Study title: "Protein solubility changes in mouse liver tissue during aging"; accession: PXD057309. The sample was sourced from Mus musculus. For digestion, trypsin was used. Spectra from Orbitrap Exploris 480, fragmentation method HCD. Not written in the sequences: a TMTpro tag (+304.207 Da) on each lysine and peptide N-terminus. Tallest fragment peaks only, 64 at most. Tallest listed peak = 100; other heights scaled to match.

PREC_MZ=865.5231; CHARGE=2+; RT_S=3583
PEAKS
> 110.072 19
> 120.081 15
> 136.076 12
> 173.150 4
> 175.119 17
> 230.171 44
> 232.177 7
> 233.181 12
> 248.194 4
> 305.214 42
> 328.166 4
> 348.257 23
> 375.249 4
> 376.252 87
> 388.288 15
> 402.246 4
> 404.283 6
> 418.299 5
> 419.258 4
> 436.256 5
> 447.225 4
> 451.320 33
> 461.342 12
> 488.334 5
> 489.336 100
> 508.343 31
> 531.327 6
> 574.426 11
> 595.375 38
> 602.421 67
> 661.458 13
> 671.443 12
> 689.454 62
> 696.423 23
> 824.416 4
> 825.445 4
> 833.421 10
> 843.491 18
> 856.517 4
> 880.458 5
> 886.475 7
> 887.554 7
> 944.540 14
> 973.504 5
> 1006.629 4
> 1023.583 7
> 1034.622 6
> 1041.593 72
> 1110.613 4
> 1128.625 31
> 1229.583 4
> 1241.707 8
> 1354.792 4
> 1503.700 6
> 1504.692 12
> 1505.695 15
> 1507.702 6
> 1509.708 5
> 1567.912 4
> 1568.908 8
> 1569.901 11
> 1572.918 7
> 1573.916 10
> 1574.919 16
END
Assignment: ALLSPTFTSGK (confidence 99%)
PTMs: only the fixed ones
Calculated monoisotopic mass: 1729.0271 Da
Mass error: +2.6 ppm
Explained intensity: 70%
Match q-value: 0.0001
Precursor neutral mass: 1729.032 Da
Matched peaks: 120.08 immonium F, 305.21 tag ion, 348.26 a1, 376.25 b1, 447.23 int. PTFT, 451.32 y1, 461.34 a2, 489.34 b2, 508.34 y2, 574.43 a3, 595.38 y3, 602.42 b3, 661.46 a4, 671.44 b4-H2O, 689.45 b4, 696.42 y4, 843.49 y5, 856.52 precursor-H2O++, 887.55 b6, 944.54 y6, 1006.63 a7, 1023.58 y7-H2O, 1034.62 b7, 1041.59 y7, 1110.61 y8-H2O, 1128.63 y8, 1241.71 y9, 1354.79 y10